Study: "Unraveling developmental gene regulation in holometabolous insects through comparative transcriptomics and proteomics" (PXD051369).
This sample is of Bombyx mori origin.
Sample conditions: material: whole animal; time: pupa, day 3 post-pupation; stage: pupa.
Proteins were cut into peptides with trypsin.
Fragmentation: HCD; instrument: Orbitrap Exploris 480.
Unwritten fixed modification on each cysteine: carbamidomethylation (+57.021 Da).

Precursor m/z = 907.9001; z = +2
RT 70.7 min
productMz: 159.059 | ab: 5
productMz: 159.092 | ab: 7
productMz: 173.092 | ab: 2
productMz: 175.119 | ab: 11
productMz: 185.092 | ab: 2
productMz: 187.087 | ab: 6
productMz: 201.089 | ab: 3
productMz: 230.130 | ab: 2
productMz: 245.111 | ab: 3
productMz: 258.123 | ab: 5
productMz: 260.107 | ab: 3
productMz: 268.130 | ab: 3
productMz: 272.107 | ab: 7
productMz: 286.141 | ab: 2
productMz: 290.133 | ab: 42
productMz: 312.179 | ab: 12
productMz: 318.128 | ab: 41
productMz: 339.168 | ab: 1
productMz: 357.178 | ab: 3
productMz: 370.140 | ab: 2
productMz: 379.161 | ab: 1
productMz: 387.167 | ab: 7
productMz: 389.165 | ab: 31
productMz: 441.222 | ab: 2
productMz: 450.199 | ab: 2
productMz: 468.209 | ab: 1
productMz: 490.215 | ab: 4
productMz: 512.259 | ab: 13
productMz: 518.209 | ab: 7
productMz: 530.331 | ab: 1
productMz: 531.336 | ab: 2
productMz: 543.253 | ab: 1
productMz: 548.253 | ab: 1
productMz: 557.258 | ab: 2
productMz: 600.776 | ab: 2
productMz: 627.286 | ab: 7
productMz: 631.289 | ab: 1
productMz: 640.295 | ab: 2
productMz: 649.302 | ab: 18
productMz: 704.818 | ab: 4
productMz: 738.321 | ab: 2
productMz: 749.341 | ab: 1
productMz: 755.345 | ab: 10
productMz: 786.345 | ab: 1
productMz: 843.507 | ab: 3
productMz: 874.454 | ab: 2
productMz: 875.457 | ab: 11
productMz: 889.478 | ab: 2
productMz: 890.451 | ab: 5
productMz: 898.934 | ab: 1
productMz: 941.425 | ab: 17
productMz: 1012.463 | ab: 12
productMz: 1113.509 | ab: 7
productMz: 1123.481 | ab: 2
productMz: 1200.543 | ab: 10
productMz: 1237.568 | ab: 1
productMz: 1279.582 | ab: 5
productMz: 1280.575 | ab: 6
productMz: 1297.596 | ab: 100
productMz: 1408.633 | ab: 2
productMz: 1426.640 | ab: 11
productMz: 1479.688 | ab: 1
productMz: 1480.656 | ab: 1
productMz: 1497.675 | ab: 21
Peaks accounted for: 175.119 y1 +R, 312.179 y2 +H, 441.222 y3 +E, 512.259 y4 +A, 627.286 y5 +D, 755.345 y6 +Q, 941.425 y7 +W, 1012.463 y8 +A, 1113.509 y9 +T, 557.258 y9^2, 1200.543 y10 +S, 600.776 y10^2, 1297.596 y11 +P, 649.302 y11^2, 1426.640 y12 +E, 1497.675 y13 +A, 749.341 y13^2, 318.128 b2 +MW, 389.165 b3 +A, 518.209 b4 +E, 738.321 y6-17, 548.253 y9-18^2, 1279.582 y11-18, 1280.575 y11-17, 640.295 y11-18^2, 1408.633 y12-18, 704.818 y12-18^2, 1480.656 y13-17, 290.133 a2, 490.215 a4, 173.092 int(TA), 185.092 int(PS), 201.089 int(AE), 230.130 int(WA-28), 258.123 int(WA), 268.130 int(PST-18), 286.141 int(PST), 357.178 int(PSTA), 387.167 int(WAE), 159.092 Imm-W
Leading candidate: MWAEPSTAWQDAEHR (99%)
Mods: none
Monoisotopic mass: 1813.7842 Da
Bonds covered: 13 of 14
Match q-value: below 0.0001
Order not shown by the fragments: M1-W2